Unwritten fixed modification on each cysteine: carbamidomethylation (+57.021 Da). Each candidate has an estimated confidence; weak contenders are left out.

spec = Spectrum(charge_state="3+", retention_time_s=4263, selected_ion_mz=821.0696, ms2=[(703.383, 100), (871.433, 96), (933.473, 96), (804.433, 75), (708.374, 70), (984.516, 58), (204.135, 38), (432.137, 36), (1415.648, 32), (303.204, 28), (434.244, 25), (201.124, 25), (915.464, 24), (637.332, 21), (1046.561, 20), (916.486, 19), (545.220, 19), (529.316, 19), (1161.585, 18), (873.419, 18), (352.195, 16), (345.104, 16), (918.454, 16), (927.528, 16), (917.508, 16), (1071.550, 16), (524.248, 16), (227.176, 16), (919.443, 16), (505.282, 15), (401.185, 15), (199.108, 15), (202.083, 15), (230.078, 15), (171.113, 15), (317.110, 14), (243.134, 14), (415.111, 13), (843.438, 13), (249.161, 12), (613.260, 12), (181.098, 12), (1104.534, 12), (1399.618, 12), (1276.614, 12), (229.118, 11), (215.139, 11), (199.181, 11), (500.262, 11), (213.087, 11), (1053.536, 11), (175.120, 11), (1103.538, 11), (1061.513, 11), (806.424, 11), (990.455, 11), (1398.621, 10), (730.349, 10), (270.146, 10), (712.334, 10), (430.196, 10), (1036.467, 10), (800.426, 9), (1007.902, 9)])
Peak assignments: 204.135 y2; 303.204 y3; 434.244 y4; 505.282 y5; 703.383 y7; 352.195 y7^2+; 804.433 y8; 933.473 y9; 1046.561 y10; 1161.585 y11; 1276.614 y12; 171.113 b2; 524.248 b5; 637.332 b6; 708.374 b7; 871.433 b8; 984.516 b9; 1071.550 b10; 1415.648 b13; 915.464 y9-H2O; 730.349 y14-H2O^2+; 1053.536 b10-H2O; 1398.621 b13-NH3; 919.443 b17-H2O^2+; 843.438 a8; 181.098 internal TP-H2O; 199.108 internal TP; 201.124 internal LS; 202.083 internal SN; 215.139 internal IT; 229.118 internal DL; 230.078 internal ND; 243.134 internal IE; 270.146 internal PTA; 317.110 internal SND; 345.104 internal NDD; 401.185 internal PTAM; 430.196 internal LSND; 432.137 internal SNDD; 1399.618 b13-NH3 isotope
Peptide matches:
- GITHDLAYLSNDDIETPTAMVGK | very high
Calculated monoisotopic mass: 2460.1843 Da
Explained intensity: 78%
Source protein: Glutaredoxin 2 (Esi_0256_0009, D7FTR2)
Neutral mass: 2460.187 Da

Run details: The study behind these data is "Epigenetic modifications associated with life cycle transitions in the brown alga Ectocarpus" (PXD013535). The sample was prepared from Ectocarpus siliculosus. Sample conditions: strain: Ec32; material: histones from isolated nuclei; extract: acid-extracted histones, SDS-PAGE gel band, protease digest. The peptides result from digestion with trypsin. The instrument in this experiment was Q Exactive HF-X; ions were fragmented by HCD.